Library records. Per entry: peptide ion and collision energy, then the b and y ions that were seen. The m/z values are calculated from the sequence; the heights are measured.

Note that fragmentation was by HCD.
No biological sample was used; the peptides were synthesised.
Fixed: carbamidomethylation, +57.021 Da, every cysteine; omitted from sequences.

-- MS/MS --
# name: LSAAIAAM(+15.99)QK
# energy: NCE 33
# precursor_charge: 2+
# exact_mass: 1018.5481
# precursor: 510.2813
No.;m/z;I;Annotation
1;147.1128;7;y1
2;201.1234;33;b2
3;272.1605;24;b3
4;275.1714;16;y2
5;339.1862;6;y6++
6;343.1976;34;b4
7;410.2233;1;y8++
8;422.2068;29;y3
9;456.2816;2;b5
10;493.2439;45;y4
11;564.2810;100;y5
12;677.3651;46;y6
13;748.4022;30;y7
14;819.4393;27;y8
15;906.4713;21;y9

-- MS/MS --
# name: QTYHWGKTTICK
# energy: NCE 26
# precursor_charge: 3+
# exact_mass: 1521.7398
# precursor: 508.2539
No.;m/z;I;Annotation
1;147.1128;25;y1
2;230.1135;9;b2
3;307.1435;38;y2
4;311.6651;7;y5++
5;375.7126;8;y6++
6;404.2233;19;y7++
7;420.2275;24;y3
8;451.2194;3;b7++
9;497.2629;100;y8++
10;501.7432;5;b8++
11;521.2752;43;y4
12;530.2358;7;b4
13;565.7924;42;y9++
14;608.8091;6;b10++
15;622.3229;74;y5
16;647.3240;73;y10++
17;688.8244;17;b11++
18;697.8479;48;y11++
19;716.3151;8;b5
20;750.4178;8;y6
21;773.3365;3;b6
22;807.4393;24;y7
23;993.5186;13;y8

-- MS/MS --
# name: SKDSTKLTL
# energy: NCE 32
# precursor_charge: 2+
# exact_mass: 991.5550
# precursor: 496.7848
No.;m/z;I;Annotation
1;132.1019;26;y1
2;216.1343;59;b2
3;233.1496;72;y2
4;331.1612;25;b3
5;418.1932;4;b4
6;431.2375;30;b8++
7;453.2687;28;y8++
8;474.3286;15;y4
9;519.2409;7;b5
10;575.3763;11;y5
11;647.3359;31;b6
12;662.4083;26;y6
13;760.4199;39;b7
14;777.4352;100;y7
15;861.4677;11;b8

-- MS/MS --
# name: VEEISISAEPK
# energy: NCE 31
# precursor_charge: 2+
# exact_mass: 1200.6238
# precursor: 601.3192
No.;m/z;I;Annotation
1;147.1128;22;y1
2;229.1183;100;b2
3;244.1656;80;y2
4;358.1609;61;b3
5;373.2082;8;y3
6;444.2453;10;y4
7;471.2449;5;b4
8;531.2773;41;y5
9;644.3614;25;y6
10;671.3610;2;b6
11;731.3934;91;y7
12;844.4775;42;y8
13;973.5201;73;y9
14;1102.5626;17;y10